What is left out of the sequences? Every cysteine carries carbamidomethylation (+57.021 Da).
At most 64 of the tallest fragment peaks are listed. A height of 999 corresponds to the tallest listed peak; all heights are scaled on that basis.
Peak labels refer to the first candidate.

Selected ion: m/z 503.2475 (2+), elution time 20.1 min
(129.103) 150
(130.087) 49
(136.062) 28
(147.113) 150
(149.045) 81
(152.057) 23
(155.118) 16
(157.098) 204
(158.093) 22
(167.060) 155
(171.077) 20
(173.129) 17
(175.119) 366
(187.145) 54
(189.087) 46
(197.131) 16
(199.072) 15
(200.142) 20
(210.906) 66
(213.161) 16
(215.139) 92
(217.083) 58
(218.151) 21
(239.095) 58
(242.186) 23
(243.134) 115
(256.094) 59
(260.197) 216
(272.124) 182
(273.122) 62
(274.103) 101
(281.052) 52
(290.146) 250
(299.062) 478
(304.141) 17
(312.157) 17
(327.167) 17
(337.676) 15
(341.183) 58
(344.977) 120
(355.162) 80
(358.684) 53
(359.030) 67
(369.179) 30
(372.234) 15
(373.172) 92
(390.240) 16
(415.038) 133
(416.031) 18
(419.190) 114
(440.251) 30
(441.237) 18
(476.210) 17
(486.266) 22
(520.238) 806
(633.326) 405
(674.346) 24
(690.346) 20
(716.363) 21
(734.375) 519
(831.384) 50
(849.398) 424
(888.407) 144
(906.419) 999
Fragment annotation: 129.103 -> a2 | 157.098 -> b2 | 158.093 -> y1-NH3 | 175.119 -> y1 | 187.145 -> int. TI-CO | 189.087 -> int. DT-CO | 197.131 -> int. TI-H2O | 199.072 -> int. DT-H2O | 215.139 -> int. TI | 217.083 -> int. DT | 256.094 -> int. GDT-H2O | 272.124 -> b3 | 273.122 -> y2-NH3 | 274.103 -> int. GDT | 290.146 -> y2 | 355.162 -> b4-H2O | 358.684 -> y6-H2O++ | 373.172 -> b4 | 419.190 -> y3 | 520.238 -> y4 | 633.326 -> y5 | 716.363 -> y6-H2O | 734.375 -> y6 | 831.384 -> b8 | 849.398 -> y7 | 888.407 -> y8-H2O | 906.419 -> y8
Putative peptide: VGDTITEDR (firm, 99%)
Molecular formula: C40H68N12O18 | Theoretical neutral mass: 1004.4775 Da | Mass error: +3.0 ppm | Matched intensity: 70% | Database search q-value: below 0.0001 | Protein: Elongation factor 4 (lepA, Q576S5) | Location: 275-283 | Taxon: Brucella abortus | Neutral mass: 1004.480 Da | Residues whose order the peaks leave open: none

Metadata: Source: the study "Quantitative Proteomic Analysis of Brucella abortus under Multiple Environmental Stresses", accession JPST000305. Species of origin: Brucella abortus. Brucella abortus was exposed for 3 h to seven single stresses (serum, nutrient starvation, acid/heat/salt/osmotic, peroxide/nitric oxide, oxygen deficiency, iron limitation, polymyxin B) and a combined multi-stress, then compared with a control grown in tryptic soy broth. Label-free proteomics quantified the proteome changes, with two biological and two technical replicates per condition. The sample: strain: 104-M; material: cells. Peptides were generated by digestion with trypsin. The instrument used was Q Exactive.